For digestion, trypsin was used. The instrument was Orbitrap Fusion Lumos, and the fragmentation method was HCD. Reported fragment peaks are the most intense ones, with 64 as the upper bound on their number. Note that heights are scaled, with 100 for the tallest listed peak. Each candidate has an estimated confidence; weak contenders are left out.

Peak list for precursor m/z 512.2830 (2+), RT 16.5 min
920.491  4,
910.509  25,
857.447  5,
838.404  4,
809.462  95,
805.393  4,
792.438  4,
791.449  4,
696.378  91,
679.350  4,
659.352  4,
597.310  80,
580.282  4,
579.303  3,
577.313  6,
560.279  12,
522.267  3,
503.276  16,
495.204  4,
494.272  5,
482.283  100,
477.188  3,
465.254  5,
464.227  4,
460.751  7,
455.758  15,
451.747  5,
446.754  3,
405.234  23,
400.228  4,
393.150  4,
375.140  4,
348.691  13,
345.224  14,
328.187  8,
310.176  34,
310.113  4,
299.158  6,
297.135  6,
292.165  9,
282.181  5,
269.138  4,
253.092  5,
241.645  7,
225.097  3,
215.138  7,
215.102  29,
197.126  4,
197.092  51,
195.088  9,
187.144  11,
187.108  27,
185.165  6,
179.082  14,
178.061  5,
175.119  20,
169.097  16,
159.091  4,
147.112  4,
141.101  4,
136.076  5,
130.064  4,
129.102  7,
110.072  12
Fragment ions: y1 175.119, y3 345.224, y4 482.283, y4++ 241.645, y5 597.310, y5++ 299.158, y6 696.378, y6++ 348.691, y7 809.462, y7++ 405.234, y8 910.509, y8++ 455.758, b2 215.102, b3 328.187, y4-NH3 465.254, y5-H2O 579.303, y5-NH3 580.282, y7-H2O 791.449, y7-NH3 792.438, y8-H2O++ 446.754, b2-H2O 197.092, b3-H2O 310.176, a2 187.108, precursor-H2O++ 503.276, internal TL-CO 187.144, internal HG 195.088, internal TL 215.138, internal DH-CO 225.097, internal DH 253.092, internal DHG 310.113, immonium H 110.072
Putative peptide: [Acetyl]-ATLVDHGIR
Match confidence: strong
Formula: C44H74N14O14
Share of listed intensity explained: 80%
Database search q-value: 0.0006
Measured neutral mass: 1022.551 Da
Stretches of unproven order: G7-I8